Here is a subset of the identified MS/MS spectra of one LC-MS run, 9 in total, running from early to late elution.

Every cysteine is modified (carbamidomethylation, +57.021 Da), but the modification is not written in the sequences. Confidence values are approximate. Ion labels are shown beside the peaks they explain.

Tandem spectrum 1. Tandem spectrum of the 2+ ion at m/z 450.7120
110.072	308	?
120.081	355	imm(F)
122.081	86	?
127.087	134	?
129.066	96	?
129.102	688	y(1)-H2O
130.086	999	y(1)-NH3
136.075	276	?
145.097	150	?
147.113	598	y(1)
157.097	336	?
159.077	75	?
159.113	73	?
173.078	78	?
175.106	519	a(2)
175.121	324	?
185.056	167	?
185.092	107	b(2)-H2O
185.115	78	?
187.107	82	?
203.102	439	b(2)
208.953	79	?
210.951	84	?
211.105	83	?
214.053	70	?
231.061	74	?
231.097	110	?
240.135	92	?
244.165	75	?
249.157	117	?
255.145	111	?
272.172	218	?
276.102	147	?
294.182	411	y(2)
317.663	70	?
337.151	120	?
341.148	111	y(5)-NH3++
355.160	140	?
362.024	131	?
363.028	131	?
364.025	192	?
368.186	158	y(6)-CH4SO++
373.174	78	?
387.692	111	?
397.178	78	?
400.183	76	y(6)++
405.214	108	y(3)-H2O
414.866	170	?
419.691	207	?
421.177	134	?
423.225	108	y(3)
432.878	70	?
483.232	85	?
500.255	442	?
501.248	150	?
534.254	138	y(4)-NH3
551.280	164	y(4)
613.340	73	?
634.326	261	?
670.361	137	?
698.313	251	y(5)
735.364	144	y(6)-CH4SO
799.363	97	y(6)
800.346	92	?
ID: TTM(ox)QEFK (confidence 0.99)
Formula: C38H61N9O14S; Bond coverage: 6 of 6; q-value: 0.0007

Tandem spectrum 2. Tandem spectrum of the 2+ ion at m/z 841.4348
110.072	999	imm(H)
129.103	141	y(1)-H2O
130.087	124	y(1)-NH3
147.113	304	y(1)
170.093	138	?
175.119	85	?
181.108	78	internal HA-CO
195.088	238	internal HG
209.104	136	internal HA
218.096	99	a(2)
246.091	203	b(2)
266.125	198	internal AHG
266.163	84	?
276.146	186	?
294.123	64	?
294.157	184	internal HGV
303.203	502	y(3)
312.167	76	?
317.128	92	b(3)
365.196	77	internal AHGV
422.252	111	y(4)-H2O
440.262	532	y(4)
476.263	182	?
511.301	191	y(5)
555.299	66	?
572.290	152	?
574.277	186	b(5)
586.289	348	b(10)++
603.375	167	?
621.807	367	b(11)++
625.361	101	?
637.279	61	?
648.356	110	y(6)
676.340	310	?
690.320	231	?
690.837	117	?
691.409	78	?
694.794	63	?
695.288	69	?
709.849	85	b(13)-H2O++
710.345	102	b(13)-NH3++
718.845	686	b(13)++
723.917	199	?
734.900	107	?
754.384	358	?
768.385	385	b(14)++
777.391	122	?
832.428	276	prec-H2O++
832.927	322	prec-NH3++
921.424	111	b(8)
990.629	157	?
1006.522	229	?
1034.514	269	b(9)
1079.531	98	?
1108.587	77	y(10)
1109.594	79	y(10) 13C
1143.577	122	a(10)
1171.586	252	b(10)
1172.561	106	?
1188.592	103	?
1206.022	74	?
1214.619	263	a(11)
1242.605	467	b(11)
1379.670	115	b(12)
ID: NMATRPYSIHAHGVK (confidence 0.99)
Formula: C73H116N24O20S; Bond coverage: 10 of 14; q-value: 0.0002

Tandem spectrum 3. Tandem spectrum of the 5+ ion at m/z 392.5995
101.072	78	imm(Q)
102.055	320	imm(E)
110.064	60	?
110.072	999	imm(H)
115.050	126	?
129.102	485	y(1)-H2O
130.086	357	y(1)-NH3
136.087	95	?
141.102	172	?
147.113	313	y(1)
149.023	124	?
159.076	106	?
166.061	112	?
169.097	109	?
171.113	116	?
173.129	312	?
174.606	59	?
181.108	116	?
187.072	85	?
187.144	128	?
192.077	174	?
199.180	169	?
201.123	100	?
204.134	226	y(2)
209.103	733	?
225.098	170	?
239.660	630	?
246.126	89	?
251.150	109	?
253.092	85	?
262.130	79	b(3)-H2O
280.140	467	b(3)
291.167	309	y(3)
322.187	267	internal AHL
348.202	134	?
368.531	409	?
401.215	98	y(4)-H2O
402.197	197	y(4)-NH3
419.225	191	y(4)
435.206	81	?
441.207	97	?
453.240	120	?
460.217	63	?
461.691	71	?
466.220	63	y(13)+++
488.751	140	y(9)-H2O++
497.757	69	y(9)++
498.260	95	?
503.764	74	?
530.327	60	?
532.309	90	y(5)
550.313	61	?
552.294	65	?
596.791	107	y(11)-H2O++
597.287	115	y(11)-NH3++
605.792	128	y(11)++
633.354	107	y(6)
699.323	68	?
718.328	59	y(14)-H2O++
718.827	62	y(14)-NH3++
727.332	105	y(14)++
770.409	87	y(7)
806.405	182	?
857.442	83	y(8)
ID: AAHLLGGETDHSHTLQSGK (confidence 0.98)
Formula: C82H131N27O29; Bond coverage: 13 of 18; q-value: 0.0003

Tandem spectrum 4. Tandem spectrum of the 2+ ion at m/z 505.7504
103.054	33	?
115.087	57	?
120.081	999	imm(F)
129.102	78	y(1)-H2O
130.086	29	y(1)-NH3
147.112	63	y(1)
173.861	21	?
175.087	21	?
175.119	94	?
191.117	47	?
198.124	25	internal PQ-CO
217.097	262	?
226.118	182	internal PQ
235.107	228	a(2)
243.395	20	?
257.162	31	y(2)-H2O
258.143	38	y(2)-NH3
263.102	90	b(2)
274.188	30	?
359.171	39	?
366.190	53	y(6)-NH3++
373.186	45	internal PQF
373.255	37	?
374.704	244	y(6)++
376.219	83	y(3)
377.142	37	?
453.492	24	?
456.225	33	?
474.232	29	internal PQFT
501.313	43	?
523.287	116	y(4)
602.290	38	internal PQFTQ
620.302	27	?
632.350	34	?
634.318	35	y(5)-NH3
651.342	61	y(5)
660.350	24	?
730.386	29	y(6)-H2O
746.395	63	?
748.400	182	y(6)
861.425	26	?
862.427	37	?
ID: FDPQFTQK (confidence 0.99)
Formula: C47H67N11O14; Bond coverage: 5 of 7; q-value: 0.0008

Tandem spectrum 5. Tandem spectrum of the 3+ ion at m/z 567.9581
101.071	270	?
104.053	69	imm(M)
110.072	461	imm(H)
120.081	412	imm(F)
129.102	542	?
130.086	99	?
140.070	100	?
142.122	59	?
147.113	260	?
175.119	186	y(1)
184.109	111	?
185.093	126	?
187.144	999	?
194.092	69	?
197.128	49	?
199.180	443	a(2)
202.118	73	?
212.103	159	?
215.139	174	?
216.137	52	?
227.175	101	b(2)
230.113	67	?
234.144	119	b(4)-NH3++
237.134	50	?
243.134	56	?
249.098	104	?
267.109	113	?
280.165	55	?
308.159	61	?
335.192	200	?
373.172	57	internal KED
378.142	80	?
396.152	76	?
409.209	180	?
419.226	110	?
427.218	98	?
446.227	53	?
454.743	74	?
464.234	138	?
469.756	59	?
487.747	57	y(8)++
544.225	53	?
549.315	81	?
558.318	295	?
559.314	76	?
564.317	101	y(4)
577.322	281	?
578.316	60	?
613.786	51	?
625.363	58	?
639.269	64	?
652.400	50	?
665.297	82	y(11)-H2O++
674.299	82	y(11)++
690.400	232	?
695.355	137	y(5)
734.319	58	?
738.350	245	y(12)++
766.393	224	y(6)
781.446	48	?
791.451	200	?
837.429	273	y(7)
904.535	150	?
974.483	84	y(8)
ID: LLKEDEHAAMFLER (confidence 0.99)
Formula: C75H120N20O23S; Bond coverage: 8 of 13; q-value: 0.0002

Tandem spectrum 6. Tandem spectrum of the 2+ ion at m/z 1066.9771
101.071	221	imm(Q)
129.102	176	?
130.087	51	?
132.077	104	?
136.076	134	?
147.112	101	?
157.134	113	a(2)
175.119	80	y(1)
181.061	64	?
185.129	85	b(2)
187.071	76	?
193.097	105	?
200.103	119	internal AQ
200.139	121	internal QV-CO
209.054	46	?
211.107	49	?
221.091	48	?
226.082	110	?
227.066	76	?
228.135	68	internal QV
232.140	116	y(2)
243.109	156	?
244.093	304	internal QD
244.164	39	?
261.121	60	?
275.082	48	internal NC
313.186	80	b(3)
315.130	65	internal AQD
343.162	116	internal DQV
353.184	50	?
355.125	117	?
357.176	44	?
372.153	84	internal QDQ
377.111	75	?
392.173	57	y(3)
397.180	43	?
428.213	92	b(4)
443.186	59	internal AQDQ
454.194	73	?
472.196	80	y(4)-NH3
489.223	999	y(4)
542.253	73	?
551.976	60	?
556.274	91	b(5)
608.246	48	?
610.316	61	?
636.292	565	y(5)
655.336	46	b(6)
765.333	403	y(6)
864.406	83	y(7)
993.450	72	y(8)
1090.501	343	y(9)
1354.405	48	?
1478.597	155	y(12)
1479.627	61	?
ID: LAQDQVNCNPEVEFPCGR (confidence 0.99)
Formula: C88H137N27O31S2; Bond coverage: 14 of 17; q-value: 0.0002

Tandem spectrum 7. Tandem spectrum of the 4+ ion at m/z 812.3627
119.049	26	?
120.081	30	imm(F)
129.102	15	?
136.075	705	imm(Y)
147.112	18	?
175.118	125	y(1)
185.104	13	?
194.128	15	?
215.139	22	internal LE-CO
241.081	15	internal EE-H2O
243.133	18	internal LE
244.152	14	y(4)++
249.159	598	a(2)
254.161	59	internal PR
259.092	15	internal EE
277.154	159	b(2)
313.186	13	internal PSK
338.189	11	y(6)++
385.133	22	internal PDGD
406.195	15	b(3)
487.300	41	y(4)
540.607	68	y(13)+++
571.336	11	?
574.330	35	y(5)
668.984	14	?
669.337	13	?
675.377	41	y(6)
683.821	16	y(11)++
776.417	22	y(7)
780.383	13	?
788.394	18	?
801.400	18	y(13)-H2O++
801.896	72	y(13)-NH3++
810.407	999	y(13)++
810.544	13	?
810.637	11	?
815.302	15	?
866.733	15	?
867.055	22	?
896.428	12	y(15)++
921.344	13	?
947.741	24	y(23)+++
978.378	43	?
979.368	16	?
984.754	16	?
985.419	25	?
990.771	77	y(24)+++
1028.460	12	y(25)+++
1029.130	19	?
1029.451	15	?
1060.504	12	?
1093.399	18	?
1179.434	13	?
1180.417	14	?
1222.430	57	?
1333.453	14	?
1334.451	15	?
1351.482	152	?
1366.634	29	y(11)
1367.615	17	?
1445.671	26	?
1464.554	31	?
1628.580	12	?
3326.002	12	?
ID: YLEEDYCRNPDGDPRPWCFTTSPSKR (confidence 0.90)
Formula: C140H204N40O46S2; Bond coverage: 11 of 25; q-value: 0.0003

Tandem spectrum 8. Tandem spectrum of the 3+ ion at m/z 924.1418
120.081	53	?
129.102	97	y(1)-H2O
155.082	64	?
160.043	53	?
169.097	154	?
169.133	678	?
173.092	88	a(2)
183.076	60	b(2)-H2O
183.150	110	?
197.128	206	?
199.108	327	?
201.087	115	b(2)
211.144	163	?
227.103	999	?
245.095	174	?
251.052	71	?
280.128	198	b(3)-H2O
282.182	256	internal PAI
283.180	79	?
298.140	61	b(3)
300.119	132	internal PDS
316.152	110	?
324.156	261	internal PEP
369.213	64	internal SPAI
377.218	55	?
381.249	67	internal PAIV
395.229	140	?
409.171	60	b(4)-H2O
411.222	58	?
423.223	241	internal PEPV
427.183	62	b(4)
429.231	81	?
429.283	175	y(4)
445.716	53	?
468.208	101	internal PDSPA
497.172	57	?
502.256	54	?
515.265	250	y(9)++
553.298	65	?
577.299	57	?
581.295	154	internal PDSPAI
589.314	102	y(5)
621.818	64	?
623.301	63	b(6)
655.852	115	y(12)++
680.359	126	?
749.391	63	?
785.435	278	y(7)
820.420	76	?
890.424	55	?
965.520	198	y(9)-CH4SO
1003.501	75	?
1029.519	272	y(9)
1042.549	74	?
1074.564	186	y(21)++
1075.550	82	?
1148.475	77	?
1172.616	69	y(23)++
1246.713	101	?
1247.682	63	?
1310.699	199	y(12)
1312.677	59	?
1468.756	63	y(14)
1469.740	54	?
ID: EAPEPVPDSPAIVSAPLAPM(ox)PVCPGKK (confidence 0.90)
Formula: C123H200N30O38S2; Bond coverage: 10 of 26; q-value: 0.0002

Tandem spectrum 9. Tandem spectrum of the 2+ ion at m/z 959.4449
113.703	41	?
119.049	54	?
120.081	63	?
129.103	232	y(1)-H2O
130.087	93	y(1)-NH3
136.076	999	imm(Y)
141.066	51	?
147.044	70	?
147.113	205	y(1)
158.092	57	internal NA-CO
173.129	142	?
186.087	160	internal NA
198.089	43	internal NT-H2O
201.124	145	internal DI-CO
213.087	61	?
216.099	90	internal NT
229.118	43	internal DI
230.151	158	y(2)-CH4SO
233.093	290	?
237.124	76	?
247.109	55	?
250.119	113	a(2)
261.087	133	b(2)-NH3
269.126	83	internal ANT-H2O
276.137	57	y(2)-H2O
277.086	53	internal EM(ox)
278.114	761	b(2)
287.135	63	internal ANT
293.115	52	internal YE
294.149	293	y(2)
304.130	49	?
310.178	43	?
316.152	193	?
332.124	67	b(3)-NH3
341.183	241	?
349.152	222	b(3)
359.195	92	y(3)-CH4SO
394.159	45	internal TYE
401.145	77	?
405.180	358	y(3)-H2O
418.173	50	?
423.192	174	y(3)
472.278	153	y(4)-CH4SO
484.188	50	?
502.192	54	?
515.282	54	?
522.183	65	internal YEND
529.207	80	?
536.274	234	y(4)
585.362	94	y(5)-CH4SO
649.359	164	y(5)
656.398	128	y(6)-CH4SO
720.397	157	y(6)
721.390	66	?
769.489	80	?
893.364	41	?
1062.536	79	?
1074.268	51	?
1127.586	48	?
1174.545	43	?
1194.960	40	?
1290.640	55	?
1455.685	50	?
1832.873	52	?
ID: YNANTYENDIALIEM(ox)K (confidence 0.99)
Formula: C83H128N20O30S; Bond coverage: 8 of 15; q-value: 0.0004

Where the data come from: In terms of species, the sample is from Salmo salar. Naive Atlantic salmon were challenged with the amoeba Paramoeba perurans, the cause of amoebic gill disease, and gill and serum were sampled from unchallenged controls and at 2, 3, 4, 7, 9, 11 and 14 days post-inoculation (four fish per timepoint). Label-free proteomics compared each timepoint with naive controls to characterise the early host immune response. This deposit holds serum runs only. Experimental condition: material: blood serum. The peptides result from digestion with trypsin. Fragment spectra were generated by HCD and measured on Q Exactive.